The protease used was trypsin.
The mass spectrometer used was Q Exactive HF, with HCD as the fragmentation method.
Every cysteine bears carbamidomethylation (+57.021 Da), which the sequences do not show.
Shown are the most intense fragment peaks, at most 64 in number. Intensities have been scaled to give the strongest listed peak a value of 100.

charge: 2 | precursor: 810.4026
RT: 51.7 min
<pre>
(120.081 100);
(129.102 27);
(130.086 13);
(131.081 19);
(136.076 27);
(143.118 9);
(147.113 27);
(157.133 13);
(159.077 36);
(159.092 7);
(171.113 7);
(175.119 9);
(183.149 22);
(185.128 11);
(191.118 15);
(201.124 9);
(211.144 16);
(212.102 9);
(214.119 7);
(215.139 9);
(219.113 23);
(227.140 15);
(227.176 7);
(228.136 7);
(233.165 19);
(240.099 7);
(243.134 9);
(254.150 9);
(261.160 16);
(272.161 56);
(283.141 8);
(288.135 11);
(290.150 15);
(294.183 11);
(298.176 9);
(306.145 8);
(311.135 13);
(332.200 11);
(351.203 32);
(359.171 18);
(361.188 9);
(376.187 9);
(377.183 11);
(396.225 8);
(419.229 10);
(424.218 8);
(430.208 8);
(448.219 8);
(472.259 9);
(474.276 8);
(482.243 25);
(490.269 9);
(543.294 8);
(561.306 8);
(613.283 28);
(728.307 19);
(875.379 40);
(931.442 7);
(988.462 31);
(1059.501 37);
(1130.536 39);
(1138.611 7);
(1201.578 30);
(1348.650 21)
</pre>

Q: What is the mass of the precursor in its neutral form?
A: (m/z − 1.00728) × 2 = 1618.791 Da.

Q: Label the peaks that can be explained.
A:
y1: 147.113
y2: 294.183
y3: 351.203
y4: 482.243
y5: 613.283
y6: 728.307
y7: 875.379
y8: 988.462
y9: 1059.501
y10: 1130.536
y11: 1201.578
y12: 1348.650
b2: 159.077
b3: 272.161
b4: 419.229
b5: 490.269
b6: 561.306
y1-H2O: 129.102
y1-NH3: 130.086
b3-H2O: 254.150
b5-H2O: 472.259
b6-H2O: 543.294
a2: 131.081
internal AI-CO: 157.133
internal AI: 185.128
internal FA-CO: 191.118
internal AAA: 214.119
internal FA: 219.113
internal IF-CO: 233.165
internal IF: 261.160
internal FAA: 290.150
internal AIF: 332.200
internal FAAA: 361.188
internal LFD: 376.187
imm F: 120.081

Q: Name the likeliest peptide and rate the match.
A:
- SAIFAAALFDMMGFK | 99%